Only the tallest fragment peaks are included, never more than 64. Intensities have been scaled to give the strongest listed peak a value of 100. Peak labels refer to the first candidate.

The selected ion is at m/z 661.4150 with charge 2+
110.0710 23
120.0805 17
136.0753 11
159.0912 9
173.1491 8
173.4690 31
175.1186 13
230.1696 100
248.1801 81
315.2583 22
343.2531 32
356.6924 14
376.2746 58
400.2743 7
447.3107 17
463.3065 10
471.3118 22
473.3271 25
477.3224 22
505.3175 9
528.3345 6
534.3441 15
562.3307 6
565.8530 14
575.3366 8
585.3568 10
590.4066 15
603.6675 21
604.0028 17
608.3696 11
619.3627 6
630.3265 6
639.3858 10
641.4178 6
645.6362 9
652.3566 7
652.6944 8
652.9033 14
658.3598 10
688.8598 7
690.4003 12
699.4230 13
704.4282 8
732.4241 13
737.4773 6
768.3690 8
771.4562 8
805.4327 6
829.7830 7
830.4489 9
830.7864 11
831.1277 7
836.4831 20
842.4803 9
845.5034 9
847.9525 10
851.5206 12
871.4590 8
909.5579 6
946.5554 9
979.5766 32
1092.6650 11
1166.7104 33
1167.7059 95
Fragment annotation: 376.27 = y(1), 477.32 = y(2), 590.41 = y(3), 737.48 = y(4), 851.52 = y(5), 979.58 = y(7), 343.25 = b(1), 400.27 = b(2), 471.31 = b(3), 585.36 = b(4), 732.42 = b(5), 845.50 = b(6), 946.56 = b(7), 315.26 = a(1), 704.43 = a(5), 652.90 = prec-NH3²⁺, 120.08 = immonium F, 230.17 = whole tag
Putative peptide: [TMT6plex]-IGANFLTK[TMT6plex] - 0.99
Chemical formula: C56[13C]8H106N12[15N]2O15
Theoretical neutral mass: 1320.8171 Da
Precursor mass error: -1.3 ppm
Bonds covered: 7 of 7
Protein match: Peptidase A1 domain-containing protein (CTHT_0021410, G0S3I8)
Location: 406-413

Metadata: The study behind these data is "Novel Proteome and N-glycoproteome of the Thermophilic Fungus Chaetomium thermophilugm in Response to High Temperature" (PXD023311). The sample under study is from Thermochaetoides thermophila. Sample conditions: strain: CGMCC 3.17990; material: mycelium; medium: CCM medium; time: 3 days growth; temperature: 30, 50 and 55 °C mixed in one TMT set; fraction: 12. Peptides were generated by digestion with trypsin. Instrument = Q Exactive Plus; fragmentation = HCD.